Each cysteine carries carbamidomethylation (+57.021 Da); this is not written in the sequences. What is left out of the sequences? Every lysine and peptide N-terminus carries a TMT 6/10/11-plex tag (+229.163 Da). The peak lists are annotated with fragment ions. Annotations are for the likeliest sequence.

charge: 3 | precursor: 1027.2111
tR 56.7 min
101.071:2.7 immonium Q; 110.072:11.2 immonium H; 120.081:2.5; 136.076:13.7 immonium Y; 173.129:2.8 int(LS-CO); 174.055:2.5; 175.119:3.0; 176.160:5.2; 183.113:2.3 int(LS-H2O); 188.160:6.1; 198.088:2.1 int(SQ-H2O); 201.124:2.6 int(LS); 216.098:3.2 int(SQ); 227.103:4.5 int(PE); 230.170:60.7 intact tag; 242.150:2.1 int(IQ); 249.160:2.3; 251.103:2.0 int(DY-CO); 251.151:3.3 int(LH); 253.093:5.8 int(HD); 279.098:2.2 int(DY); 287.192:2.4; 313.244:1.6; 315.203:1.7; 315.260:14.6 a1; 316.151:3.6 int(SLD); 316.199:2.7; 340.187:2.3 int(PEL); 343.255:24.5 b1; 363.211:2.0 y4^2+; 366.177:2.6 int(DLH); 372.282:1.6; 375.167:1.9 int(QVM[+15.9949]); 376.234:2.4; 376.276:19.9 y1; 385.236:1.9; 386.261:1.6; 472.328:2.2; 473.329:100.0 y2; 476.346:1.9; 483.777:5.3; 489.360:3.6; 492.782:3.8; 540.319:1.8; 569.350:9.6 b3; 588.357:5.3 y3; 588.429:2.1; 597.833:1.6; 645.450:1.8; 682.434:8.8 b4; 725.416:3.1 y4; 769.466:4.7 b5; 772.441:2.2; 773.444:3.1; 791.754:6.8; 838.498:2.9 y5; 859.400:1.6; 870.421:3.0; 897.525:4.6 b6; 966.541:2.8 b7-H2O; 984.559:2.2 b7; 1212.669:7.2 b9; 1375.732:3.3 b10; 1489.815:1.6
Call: IPELSQSLDYIQVM[+15.9949]TYDLHDPK [0.99]
Order not shown by the fragments: P2-E3, L8-D9, I11-D17

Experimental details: Sample origin: Mus musculus. Sample details: strain: C57BL/6 background; material: tibialis anterior muscle; health: mixed: healthy and Duchenne muscular dystrophy models; multiplexed genotypes: wild type, mdx, mdx52 (3 mice each); fraction: IEF fraction 27. The enzyme used for digestion was trypsin. Setup: Q Exactive, HCD.